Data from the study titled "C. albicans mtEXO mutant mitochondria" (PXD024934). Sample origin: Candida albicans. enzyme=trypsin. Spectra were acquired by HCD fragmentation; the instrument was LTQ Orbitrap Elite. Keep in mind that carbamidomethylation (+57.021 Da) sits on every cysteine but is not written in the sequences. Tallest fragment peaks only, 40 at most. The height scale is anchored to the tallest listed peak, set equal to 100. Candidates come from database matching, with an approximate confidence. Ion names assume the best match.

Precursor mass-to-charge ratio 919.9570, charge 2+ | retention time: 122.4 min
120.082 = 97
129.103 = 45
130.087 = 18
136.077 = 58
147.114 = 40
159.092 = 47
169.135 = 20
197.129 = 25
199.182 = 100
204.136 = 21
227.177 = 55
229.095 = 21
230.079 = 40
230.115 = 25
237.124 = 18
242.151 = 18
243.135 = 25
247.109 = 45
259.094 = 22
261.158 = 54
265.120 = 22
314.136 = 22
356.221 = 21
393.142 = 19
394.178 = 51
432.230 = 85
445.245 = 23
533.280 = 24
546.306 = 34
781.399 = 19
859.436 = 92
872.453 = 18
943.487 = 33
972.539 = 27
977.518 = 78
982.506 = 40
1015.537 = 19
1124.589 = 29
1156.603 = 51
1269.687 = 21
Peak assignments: {"imm(F)": 120.08, "y1-H2O": 129.10, "y1-NH3": 130.09, "imm(Y)": 136.08, "y1": 147.11, "imm(W)": 159.09, "a2": 237.12, "b2-H2O": 247.11, "y2": 261.16, "b2": 265.12, "int PTD": 314.14, "b3-H2O": 394.18, "y4": 546.31, "y7": 859.44}
Sequences that fit: {"YTFLNNNLPTDWVNK": 0.90}
Mods: none; Elemental formula: C85H123N21O25; Mass error: -0.2 ppm; Explained intensity: 42%; Cleavages seen: 5 of 14; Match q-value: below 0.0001; Protein: Calcineurin-like phosphoesterase domain-containing protein (CAALFM_C300470WA, Q5A7P8); Residues: 50-64; Organism: Candida albicans
Another precursor seems to contribute: LIEETQFPVFTTPMGK [z=2] - y2 204.14, b2 227.18, b3 356.22, y4 432.23, y5 533.28, y7 781.40, y9 977.52, y10 1124.59